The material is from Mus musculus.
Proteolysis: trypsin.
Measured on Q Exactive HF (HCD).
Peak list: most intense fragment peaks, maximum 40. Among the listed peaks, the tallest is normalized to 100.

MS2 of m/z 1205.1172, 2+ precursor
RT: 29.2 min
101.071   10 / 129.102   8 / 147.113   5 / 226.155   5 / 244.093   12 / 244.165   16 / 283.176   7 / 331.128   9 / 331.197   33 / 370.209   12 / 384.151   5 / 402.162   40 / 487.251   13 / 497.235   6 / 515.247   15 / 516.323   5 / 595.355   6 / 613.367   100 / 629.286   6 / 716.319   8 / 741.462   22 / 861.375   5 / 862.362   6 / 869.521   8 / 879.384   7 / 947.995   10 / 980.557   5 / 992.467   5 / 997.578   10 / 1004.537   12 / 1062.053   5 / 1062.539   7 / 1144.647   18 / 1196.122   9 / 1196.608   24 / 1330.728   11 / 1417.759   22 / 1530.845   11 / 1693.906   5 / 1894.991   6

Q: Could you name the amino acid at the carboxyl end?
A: Lysine, symbol K.

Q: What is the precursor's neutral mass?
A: (m/z − 1.00728) × 2 = 2408.220 Da.

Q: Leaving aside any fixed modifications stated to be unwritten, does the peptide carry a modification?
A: Modifications to report: none.

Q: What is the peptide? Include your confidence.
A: {"ASQDINSYLSWFQQKPGKSPK": "very high"}

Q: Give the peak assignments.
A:
mz,ion
613.37,y6
402.16,b4
331.20,y3
1196.61,p-NH3++
1417.76,y12
741.46,y7
1144.65,y10
244.17,y2
515.25,b5
487.25,a5
1004.54,y17++
370.21,int(PGKS)
244.09,int(QD)
1330.73,y11
1530.85,y13
101.07,imm Q
948.00,y16++
997.58,y9
869.52,y8
716.32,b7
129.10,y1-H2O
879.38,b8
283.18,int(KPG)
595.36,y6-H2O
629.29,b6
497.24,b5-H2O
862.36,b8-NH3
1894.99,y16
980.56,y9-NH3
147.11,y1
992.47,b9
861.38,b8-H2O
1693.91,y14
384.15,b4-H2O
1062.05,y18++
226.16,y2-H2O

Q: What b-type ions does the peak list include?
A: b4, b5, b6, b7, b8 and b9.

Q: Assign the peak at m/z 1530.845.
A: Peak at m/z 1530.845, assigned y13: the last 13 residues (LSWFQQKPGKSPK), charge 1+.

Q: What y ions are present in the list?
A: y1, y2, y3, y6, y7, y8, y9, y10, y11, y12, y13, y14, y16, y17 and y18.